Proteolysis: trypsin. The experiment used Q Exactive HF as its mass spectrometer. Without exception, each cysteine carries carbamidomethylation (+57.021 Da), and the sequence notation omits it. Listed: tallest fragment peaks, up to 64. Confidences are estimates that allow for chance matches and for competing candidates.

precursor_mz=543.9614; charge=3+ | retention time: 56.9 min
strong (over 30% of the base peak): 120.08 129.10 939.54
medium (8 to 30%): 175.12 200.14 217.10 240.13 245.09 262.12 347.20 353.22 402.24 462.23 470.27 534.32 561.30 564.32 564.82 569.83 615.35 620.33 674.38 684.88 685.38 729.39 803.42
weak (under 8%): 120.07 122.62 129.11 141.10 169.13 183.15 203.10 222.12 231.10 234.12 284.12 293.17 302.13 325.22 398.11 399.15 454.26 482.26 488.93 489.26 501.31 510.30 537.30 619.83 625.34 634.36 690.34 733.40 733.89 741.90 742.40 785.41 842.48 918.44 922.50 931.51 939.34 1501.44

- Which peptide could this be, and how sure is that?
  {"FNTEAKPLNNVNIR": "99%"}

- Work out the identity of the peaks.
  120.08 imm F
129.11 imm R
175.12 y1
200.14 AK internal
203.10 TE-CO internal
231.10 TE internal
234.12 a2
245.09 b2-NH3
262.12 b2
284.12 TEA-H2O internal
302.13 TEA internal
402.24 y3
470.27 y8(2+)
501.31 y4
534.32 y9(2+)
569.83 y10(2+)
615.35 y5
625.34 y11-H2O(2+)
634.36 y11(2+)
684.88 y12(2+)
685.38 y12(2+) M+1
729.39 y6
733.40 y13-NH3(2+)
741.90 y13(2+)
742.40 y13(2+) M+1
842.48 y7
922.50 y8-NH3
939.54 y8
Likely co-fragmented peptide: EKIEPVKEIVDTAR/3 at m/z 542.97, with y3 347.20, y4 462.23, y5 561.30, y6 674.38, y7 803.42, y8 931.51